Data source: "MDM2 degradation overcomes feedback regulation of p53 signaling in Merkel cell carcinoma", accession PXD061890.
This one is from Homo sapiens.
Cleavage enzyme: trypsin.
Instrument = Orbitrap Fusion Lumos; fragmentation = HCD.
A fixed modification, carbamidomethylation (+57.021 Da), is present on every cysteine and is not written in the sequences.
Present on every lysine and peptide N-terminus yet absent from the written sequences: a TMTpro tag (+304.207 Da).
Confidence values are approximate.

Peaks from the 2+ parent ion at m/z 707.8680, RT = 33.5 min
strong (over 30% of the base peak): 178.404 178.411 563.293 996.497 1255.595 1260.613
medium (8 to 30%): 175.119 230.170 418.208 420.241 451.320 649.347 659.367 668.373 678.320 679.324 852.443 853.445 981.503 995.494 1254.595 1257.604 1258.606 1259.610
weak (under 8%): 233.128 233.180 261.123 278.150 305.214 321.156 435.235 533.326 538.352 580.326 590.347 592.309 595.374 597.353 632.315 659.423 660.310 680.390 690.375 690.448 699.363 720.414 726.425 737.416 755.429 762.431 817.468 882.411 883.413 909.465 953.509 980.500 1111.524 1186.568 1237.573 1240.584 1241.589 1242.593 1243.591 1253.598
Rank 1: DLGFN[Deamidated]GAPYR
Confidence: very high
PTMs: deamidation on N5; Elemental formula: C58[13C]7H96N14[15N]2O19; Monoisotopic mass: 1413.7213 Da; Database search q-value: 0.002; From protein: FACT complex subunit SPT16 (SUPT16H, Q9Y5B9); Protein's organism: Homo sapiens; Measured neutral mass: 1413.721 Da
What each peak is:
y(1): 175.119
tag ion: 305.214
y(2)-NH3: 321.156
y(3)-NH3: 418.208
b(1): 420.241
y(3): 435.235
b(2): 533.326
y(5): 563.293
b(3): 590.347
y(6): 678.320
b(4): 737.416
b(5): 852.443
y(8): 882.411
b(6): 909.465
b(7): 980.500
y(9): 995.494